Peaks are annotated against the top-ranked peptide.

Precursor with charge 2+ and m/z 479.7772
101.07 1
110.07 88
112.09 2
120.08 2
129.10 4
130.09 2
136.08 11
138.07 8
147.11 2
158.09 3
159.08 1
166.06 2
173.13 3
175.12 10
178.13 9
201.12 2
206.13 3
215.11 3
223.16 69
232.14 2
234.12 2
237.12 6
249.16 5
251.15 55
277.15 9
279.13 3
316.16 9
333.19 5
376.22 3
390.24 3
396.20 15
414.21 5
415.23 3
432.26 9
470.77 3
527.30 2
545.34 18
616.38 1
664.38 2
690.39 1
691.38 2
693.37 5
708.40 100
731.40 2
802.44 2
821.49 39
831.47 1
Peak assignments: 175.12 -> y1, 232.14 -> y2, 333.19 -> y3, 432.26 -> y4, 545.34 -> y5, 708.40 -> y6, 821.49 -> y7, 251.15 -> b2, 414.21 -> b3, 527.30 -> b4, 158.09 -> y1-NH3, 215.11 -> y2-NH3, 316.16 -> y3-NH3, 415.23 -> y4-NH3, 690.39 -> y6-H2O, 691.38 -> y6-NH3, 396.20 -> b3-H2O, 223.16 -> a2, 470.77 -> precursor-H2O 2+, 159.08 -> internal TG, 173.13 -> internal VT-CO, 201.12 -> internal VT, 249.16 -> internal LY-CO, 277.15 -> internal LY, 376.22 -> internal YIV, 390.24 -> internal LYI, 110.07 -> H immonium, 112.09 -> R-NH3 immonium, 136.08 -> Y immonium
Likeliest peptide: HLYIVTGR [99%]
Mods: none
Molecular formula: C44H71N13O11
Calculated mass: 957.5396 Da
Taxon: Homo sapiens
Observed mass: 957.540 Da
Residues whose order the peaks leave open: none

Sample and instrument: organism=Homo sapiens. Recorded for this sample: material: ejaculated spermatozoa. The proteins had been digested by trypsin. Tandem mass spectra were obtained by HCD.